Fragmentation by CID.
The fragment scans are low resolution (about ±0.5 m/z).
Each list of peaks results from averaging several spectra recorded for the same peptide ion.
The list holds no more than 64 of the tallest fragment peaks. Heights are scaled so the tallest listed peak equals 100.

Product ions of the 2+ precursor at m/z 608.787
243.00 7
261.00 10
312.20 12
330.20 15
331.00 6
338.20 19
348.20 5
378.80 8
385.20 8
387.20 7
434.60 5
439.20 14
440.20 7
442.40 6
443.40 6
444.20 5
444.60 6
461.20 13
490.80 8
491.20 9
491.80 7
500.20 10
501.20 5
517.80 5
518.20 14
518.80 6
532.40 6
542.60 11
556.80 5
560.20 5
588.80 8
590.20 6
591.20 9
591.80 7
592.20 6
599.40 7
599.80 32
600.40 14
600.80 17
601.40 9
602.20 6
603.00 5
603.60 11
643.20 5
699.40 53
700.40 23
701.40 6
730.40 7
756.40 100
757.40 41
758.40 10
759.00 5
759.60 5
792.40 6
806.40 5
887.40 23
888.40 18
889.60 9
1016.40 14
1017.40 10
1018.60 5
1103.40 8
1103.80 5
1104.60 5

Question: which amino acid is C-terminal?
R = arginine.

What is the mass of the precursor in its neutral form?
That works out to 1215.559 Da: (m/z − 1.00728) × 2.

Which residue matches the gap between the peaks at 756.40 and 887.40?
The difference is 131.00, which corresponds to methionine (M), residue mass 131.04.

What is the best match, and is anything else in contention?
{"LSEMGPYTYR": 0.99}

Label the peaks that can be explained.
- b3-H2O, 312.20
- b3, 330.20
- y2, 338.20
- y6^2, 378.80
- y3, 439.20
- b4, 461.20
- b5-H2O, 500.20
- b5, 518.20
- prec-H2O^2, 599.80
- y5, 699.40
- y5+i, 700.40
- y6, 756.40
- y6+i, 757.40
- y7, 887.40
- y8, 1016.40
- y8+i, 1017.40
- y9, 1103.40

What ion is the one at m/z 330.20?
The annotation at m/z 330.20 is b3, which stands for the first 3 residues (LSE), charge 1+.

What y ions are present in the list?
y2, y3, y5, y6, y7, y8 and y9.